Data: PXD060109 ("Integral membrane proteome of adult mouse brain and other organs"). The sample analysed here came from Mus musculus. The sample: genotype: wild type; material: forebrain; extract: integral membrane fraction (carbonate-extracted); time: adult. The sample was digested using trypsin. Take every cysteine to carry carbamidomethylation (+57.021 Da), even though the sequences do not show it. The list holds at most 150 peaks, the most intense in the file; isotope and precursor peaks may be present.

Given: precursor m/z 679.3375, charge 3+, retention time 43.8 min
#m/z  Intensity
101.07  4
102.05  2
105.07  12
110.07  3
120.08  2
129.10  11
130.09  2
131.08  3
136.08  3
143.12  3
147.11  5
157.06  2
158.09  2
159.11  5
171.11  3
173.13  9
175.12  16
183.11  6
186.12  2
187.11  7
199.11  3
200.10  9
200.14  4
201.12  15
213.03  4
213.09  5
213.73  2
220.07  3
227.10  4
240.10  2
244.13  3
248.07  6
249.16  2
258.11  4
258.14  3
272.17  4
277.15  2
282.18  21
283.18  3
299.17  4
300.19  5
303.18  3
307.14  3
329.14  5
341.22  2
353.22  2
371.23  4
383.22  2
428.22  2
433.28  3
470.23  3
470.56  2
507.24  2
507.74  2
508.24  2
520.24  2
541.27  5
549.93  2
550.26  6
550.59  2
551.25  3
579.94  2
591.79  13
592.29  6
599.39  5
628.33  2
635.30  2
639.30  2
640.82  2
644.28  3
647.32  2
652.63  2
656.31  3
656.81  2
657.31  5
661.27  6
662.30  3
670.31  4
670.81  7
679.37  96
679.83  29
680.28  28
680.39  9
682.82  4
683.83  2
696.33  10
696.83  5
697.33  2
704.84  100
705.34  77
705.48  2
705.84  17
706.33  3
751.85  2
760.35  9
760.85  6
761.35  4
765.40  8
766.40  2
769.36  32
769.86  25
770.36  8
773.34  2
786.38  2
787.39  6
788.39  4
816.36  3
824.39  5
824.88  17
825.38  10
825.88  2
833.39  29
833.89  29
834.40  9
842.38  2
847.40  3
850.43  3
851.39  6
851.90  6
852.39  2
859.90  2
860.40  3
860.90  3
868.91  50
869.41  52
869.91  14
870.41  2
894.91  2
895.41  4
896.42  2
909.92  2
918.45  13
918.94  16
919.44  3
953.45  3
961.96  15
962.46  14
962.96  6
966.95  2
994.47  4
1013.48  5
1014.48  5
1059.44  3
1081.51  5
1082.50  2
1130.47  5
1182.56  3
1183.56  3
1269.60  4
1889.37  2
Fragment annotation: [(175.12, "y1 +R"), (765.40, "y7"), (541.27, "y9^2+ +CR"), (591.79, "y10^2+ +T"), (656.31, "y11^2+ +E"), (704.84, "y12^2+ +P"), (769.36, "y13^2+ +E"), (833.39, "y14^2+ +Q"), (868.91, "y15^2+ +A"), (918.45, "y16^2+ +V"), (961.96, "y17^2+ +S"), (201.12, "b2 +LS"), (300.19, "b3 +V"), (371.23, "b4 +A"), (628.33, "b6 +QE"), (847.40, "b15^2+"), (158.09, "y1-NH3"), (696.33, "y12-NH3^2+"), (760.35, "y13-H2O^2+"), (824.39, "y14-H2O^2+"), (824.88, "y14-NH3^2+"), (859.90, "y15-H2O^2+"), (860.40, "y15-NH3^2+"), (909.92, "y16-NH3^2+"), (953.45, "y17-NH3^2+"), (183.11, "b2-H2O"), (282.18, "b3-H2O"), (353.22, "b4-H2O"), (173.13, "a2"), (143.12, "internal-VA-CO"), (159.11, "internal-SV-CO"), (171.11, "internal-VA"), (187.11, "internal-SV"), (199.11, "internal-TP"), (200.10, "internal-AQ"), (227.10, "internal-EP"), (240.10, "internal-QE-H2O"), (258.11, "internal-QE"), (258.14, "internal-SVA"), (299.17, "internal-VAQ"), (329.14, "internal-AQE"), (428.22, "internal-VAQE"), (551.25, "internal-CRPH"), (644.28, "internal-PETCR"), (101.07, "Imm-Q"), (102.05, "Imm-E"), (110.07, "Imm-H"), (592.29, "y10^2+ iso1"), (656.81, "y11^2+ iso1"), (696.83, "y12-NH3^2+ iso1"), (697.33, "y12-NH3^2+ iso2"), (705.34, "y12^2+ iso1"), (705.84, "y12^2+ iso2"), (760.85, "y13-H2O^2+ iso1"), (761.35, "y13-H2O^2+ iso2"), (766.40, "y7 iso1"), (769.86, "y13^2+ iso1"), (770.36, "y13^2+ iso2"), (825.38, "y14-NH3^2+ iso1"), (825.88, "y14-NH3^2+ iso2"), (833.89, "y14^2+ iso1"), (834.40, "y14^2+ iso2"), (860.90, "y15-NH3^2+ iso1"), (869.41, "y15^2+ iso1"), (869.91, "y15^2+ iso2"), (870.41, "y15^2+ iso3"), (962.46, "y17^2+ iso1"), (962.96, "y17^2+ iso2")]
Candidate sequences:
#1 LSVAQEPETCRPHSTPAR 99%
Elemental formula: C84H138N28O29S | Precursor error: +0.1 ppm | Matched intensity: 64% | Residues the ladder does not order: C10-R11, P12-T15, P16-A17